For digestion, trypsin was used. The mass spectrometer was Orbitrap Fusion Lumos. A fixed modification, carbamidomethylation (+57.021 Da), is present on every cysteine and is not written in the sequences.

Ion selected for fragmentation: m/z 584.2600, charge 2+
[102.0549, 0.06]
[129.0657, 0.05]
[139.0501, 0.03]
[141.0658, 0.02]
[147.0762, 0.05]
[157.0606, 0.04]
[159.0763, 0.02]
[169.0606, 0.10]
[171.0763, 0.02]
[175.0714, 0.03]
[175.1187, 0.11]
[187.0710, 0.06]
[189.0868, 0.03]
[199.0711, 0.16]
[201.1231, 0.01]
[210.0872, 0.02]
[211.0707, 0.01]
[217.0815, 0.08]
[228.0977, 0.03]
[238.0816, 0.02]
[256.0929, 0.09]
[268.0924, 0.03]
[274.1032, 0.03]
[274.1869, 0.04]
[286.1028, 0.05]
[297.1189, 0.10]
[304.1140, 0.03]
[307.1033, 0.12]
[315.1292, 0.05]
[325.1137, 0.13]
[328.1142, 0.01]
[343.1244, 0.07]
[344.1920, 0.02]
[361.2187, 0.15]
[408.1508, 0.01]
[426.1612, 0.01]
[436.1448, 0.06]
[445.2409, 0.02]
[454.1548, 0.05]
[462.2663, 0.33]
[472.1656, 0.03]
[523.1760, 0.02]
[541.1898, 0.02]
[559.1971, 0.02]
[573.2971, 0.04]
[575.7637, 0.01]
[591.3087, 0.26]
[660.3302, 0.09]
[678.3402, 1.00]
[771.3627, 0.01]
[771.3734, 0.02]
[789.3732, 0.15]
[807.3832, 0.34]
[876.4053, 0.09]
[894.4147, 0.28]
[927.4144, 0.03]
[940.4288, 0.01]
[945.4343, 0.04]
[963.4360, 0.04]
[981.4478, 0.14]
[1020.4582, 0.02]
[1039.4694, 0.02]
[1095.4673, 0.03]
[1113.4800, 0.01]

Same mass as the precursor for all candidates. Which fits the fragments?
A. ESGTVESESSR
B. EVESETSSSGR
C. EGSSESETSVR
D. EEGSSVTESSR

The answer is EGSSESETSVR, option C.

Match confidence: high
Fragment matches:
* 102.0549 = a1
* 147.0762 = SS-CO internal
* 157.0606 = SS-H2O internal
* 159.0763 = a2
* 169.0606 = b2-H2O
* 171.0763 = TS-H2O internal
* 175.0714 = SS internal
* 175.1187 = y1
* 187.0710 = b2
* 189.0868 = TS internal
* 199.0711 = SE-H2O internal
* 217.0815 = SE internal
* 256.0929 = b3-H2O
* 274.1032 = b3
* 274.1869 = y2
* 286.1028 = SSE-H2O internal
* 304.1140 = SSE internal
* 343.1244 = b4-H2O
* 344.1920 = y3-NH3
* 361.2187 = y3
* 445.2409 = y4-NH3
* 462.2663 = y4
* 472.1656 = b5-H2O
* 559.1971 = b6-H2O
* 573.2971 = y5-H2O
* 591.3087 = y5
* 660.3302 = y6-H2O
* 678.3402 = y6
* 789.3732 = y7-H2O
* 807.3832 = y7
* 876.4053 = y8-H2O
* 894.4147 = y8
* 963.4360 = y9-H2O
* 981.4478 = y9
* 1020.4582 = y10-H2O